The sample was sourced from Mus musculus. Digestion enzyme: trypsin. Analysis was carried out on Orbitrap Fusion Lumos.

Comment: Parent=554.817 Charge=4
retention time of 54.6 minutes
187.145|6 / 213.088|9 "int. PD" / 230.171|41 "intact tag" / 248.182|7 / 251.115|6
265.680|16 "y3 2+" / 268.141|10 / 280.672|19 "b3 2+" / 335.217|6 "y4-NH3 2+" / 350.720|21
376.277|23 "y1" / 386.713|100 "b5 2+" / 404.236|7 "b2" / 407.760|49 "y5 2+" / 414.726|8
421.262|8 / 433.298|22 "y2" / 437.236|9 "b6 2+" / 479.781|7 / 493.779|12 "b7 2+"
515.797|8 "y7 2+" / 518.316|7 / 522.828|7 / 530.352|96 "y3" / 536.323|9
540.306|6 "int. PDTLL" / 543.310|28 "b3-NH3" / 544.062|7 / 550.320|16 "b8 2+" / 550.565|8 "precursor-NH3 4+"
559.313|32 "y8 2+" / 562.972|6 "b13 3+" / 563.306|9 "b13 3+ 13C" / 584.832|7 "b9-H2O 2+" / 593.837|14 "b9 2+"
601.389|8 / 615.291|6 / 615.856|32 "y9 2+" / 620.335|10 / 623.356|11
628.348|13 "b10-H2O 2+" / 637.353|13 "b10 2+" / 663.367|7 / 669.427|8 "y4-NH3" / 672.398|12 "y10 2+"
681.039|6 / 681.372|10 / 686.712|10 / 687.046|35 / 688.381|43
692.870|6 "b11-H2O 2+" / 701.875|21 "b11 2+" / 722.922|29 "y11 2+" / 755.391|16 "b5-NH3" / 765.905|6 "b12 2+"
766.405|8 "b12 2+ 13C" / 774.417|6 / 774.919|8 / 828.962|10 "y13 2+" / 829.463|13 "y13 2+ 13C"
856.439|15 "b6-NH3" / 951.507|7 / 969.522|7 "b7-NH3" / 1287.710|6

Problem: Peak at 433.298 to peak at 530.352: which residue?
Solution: Peak-to-peak difference 97.054; matches proline (P), residue mass 97.053.

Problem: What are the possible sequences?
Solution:
- (+229.16)-SSRPDTLLSSEQRPGK(+229.16) (confident)

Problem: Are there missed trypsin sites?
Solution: No site was missed.

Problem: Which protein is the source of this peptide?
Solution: Microtubule-associated protein 1A (Map1a, Q9QYR6), residues 2378 to 2393.

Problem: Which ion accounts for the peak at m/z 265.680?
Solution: m/z: 265.680 | Ion: y3 2+ | Description: the last 3 residues (PGK), charge 2+

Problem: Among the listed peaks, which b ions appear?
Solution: b2, b3, b5, b6, b7, b8, b9, b10, b11, b12 and b13.